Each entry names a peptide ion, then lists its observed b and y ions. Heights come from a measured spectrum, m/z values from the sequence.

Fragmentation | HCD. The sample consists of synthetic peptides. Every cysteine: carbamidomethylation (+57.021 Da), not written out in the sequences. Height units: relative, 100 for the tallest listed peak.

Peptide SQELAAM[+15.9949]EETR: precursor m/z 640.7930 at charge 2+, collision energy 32
175.119 5.0 <y1>
216.098 100.0 <b2>
276.167 16.0 <y2>
345.140 66.0 <b3>
376.666 2.0 <y6++>
405.209 6.0 <y3>
412.184 1.0 <y7++>
458.225 7.0 <b4>
468.726 2.0 <y8++>
529.262 3.0 <b5>
534.252 12.0 <y4>
600.299 1.0 <b6>
681.287 19.0 <y5>
752.324 52.0 <y6>
823.361 73.0 <y7>
936.445 39.0 <y8>
1065.488 47.0 <y9>

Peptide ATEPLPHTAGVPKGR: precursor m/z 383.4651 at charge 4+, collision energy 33
173.092 21.0 <b2>
175.119 10.0 <y1>
229.148 55.0 <y4++>
232.140 19.0 <y2>
308.179 8.0 <y9+++>
340.530 20.0 <y10+++>
342.711 1.0 <y7++>
360.235 32.0 <y3>
393.235 7.0 <y8++>
457.288 100.0 <y4>
461.764 29.0 <y9++>
510.291 35.0 <y10++>
613.378 22.0 <y6>
615.359 3.0 <y12++>
684.415 32.0 <y7>
785.463 58.0 <y8>
922.522 7.0 <y9>
1019.574 6.0 <y10>

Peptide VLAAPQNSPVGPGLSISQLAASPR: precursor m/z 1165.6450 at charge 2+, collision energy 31
175.119 10.0 <y1>
213.160 28.0 <b2>
272.172 30.0 <y2>
284.197 52.0 <b3>
355.234 13.0 <b4>
359.204 33.0 <y3>
430.241 18.0 <y4>
452.287 3.0 <b5>
501.278 26.0 <y5>
580.345 5.0 <b6>
614.362 11.0 <y6>
677.378 13.0 <y14++>
742.421 7.0 <y7>
775.438 12.0 <y16++>
781.420 11.0 <b8>
818.954 5.0 <y17++>
829.453 22.0 <y8>
878.473 3.0 <b9>
942.537 10.0 <y9>
977.541 3.0 <b10>
988.532 71.0 <y20++>
1024.050 7.0 <y21++>
1029.569 30.0 <y10>
1034.563 3.0 <b11>
1142.653 6.0 <y11>
1199.674 8.0 <y12>
1296.727 57.0 <y13>
1353.749 85.0 <y14>
1452.817 6.0 <y15>
1549.870 100.0 <y16>
1636.902 28.0 <y17>
1750.945 12.0 <y18>
1976.056 14.0 <y20>

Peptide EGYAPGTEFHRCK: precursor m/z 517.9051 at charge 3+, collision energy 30
147.113 3.0 <y1>
187.071 3.0 <b2>
307.143 1.0 <y2>
350.135 2.0 <b3>
463.245 3.0 <y3>
489.235 4.0 <y7++>
517.745 21.0 <y8++>
566.272 100.0 <y9++>
600.303 4.0 <y4>
601.790 15.0 <y10++>
683.322 3.0 <y11++>
711.833 2.0 <y12++>
747.372 4.0 <y5>
876.414 2.0 <y6>
977.462 1.0 <y7>
1034.484 2.0 <y8>

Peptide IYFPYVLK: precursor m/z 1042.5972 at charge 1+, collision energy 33
147.113 8.0 <y1>
260.197 16.0 <y2>
277.155 42.0 <b2>
359.265 19.0 <y3>
424.223 18.0 <b3>
521.276 10.0 <b4>
522.329 7.0 <y4>
619.381 100.0 <y5>
684.339 9.0 <b5>
766.450 35.0 <y6>
783.408 18.0 <b6>
896.492 4.0 <b7>
929.513 6.0 <y7>

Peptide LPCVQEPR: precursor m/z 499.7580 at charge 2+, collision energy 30
175.119 2.0 <y1>
211.144 4.0 <b2>
272.172 27.0 <y2>
371.175 5.0 <b3>
394.690 4.0 <y6++>
401.214 4.0 <y3>
443.216 100.0 <y7++>
470.243 1.0 <b4>
529.273 18.0 <y4>
628.341 24.0 <y5>
727.344 2.0 <b6>
788.372 42.0 <y6>
885.425 13.0 <y7>

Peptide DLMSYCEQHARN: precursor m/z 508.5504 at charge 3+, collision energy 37
133.061 100.0 <y1>
229.118 29.0 <b2>
289.162 12.0 <y2>
360.199 22.0 <y3>
457.698 20.0 <y7++>
497.258 27.0 <y4>
539.230 12.0 <y8++>
582.746 14.0 <y9++>
625.316 21.0 <y5>
648.266 9.0 <y10++>
754.359 29.0 <y6>
914.390 28.0 <y7>
1077.453 6.0 <y8>